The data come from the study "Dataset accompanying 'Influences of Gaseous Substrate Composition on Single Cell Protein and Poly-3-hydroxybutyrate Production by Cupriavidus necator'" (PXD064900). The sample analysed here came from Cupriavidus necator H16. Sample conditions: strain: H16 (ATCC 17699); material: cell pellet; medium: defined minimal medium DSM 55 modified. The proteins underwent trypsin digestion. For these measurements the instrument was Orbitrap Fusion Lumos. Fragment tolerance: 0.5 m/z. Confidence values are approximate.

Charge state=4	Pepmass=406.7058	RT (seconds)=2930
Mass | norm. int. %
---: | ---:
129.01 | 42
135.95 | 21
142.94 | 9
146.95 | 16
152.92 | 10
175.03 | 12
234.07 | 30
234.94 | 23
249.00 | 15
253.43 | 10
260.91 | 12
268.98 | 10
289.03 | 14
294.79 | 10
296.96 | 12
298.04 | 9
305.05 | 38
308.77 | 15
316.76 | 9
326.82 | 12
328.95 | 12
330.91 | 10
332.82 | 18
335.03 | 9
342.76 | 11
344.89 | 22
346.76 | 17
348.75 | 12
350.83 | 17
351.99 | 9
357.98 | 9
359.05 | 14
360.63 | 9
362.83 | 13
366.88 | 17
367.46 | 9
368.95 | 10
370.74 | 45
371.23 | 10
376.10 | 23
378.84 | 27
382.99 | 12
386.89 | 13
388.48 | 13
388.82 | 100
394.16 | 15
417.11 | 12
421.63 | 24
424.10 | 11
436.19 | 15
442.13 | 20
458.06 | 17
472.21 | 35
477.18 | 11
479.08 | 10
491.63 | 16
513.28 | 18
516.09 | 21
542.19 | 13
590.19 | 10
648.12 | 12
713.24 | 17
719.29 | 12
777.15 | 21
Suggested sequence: SM(ox)RDAAEKEITAASK, probability 99%
Formula: C65H114N20O26S
Monoisotopic mass: 1622.7934 Da
Error: +0.4 ppm
Bond coverage: 10 of 14
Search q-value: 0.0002
Organism: Cupriavidus necator
Precursor neutral mass: 1622.794 Da
Marked peaks: y1-H2O at 129.01; y1 at 146.95; y2 at 234.07; b5(2+) at 289.03; y3 at 305.05; y4-NH3 at 359.05; y4 at 376.10; b7(2+) at 388.82; y8(2+) at 424.10; y5 at 477.18; y6 at 590.19; b6 at 648.12; y7 at 719.29; b7 at 777.15